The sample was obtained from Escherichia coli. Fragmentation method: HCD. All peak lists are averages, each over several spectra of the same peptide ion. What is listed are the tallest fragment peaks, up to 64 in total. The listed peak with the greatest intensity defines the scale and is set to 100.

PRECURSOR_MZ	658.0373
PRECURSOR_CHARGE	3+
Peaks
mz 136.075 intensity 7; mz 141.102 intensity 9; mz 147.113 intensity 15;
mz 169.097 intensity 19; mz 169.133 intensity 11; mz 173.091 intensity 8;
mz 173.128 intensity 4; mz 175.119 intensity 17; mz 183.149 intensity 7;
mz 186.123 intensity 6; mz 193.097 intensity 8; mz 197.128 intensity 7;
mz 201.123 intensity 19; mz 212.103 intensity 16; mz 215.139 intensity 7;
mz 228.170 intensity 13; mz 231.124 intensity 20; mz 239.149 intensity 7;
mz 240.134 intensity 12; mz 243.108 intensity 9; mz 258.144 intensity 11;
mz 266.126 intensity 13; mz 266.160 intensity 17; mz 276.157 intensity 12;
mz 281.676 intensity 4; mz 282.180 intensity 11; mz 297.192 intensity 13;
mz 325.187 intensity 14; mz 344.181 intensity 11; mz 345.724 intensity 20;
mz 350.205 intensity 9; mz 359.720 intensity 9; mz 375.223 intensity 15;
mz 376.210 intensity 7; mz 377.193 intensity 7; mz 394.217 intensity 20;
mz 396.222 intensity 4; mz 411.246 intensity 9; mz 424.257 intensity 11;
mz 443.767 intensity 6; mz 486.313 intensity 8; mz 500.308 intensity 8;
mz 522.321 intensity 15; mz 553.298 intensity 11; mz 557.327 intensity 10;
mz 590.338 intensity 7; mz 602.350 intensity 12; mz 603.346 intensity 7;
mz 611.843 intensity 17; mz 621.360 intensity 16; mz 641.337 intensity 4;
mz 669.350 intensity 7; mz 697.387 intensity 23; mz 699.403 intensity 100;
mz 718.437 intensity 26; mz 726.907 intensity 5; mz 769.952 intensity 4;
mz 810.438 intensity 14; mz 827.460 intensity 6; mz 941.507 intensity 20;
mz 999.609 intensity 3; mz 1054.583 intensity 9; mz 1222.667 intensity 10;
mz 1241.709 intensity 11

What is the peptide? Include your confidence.
KHQKPV[Dioxidation]PALNQPGGIVEK
Posterior probability: 99%

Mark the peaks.
* 141.102 = int PA-CO
* 147.113 = y1
* 169.097 = int PA
* 212.103 = int PGG
* 243.108 = int NQ
* 258.144 = y2-H2O
* 266.126 = int HQ
* 266.160 = b2
* 276.157 = y2
* 282.180 = int PAL
* 325.187 = int PGGI
* 350.205 = y7^2
* 375.223 = y3
* 376.210 = b3-H2O
* 377.193 = b3-NH3
* 394.217 = b3
* 396.222 = int PALN
* 424.257 = int PGGIV
* 553.298 = int PGGIVE
* 602.350 = y6
* 603.346 = y6 13C
* 611.843 = y12^2
* 699.403 = y7
* 810.438 = y8-NH3
* 827.460 = y8
* 941.507 = y9
* 1054.583 = y10
* 1222.667 = y12

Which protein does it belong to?
Large ribosomal subunit protein uL24 (rplX, P60624), residues 44 to 61.

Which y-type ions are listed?
y1, y2, y3, y6, y7, y8, y9, y10 and y12.

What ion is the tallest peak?
m/z 699.403: y7, the last 7 residues (PGGIVEK), charge 1+.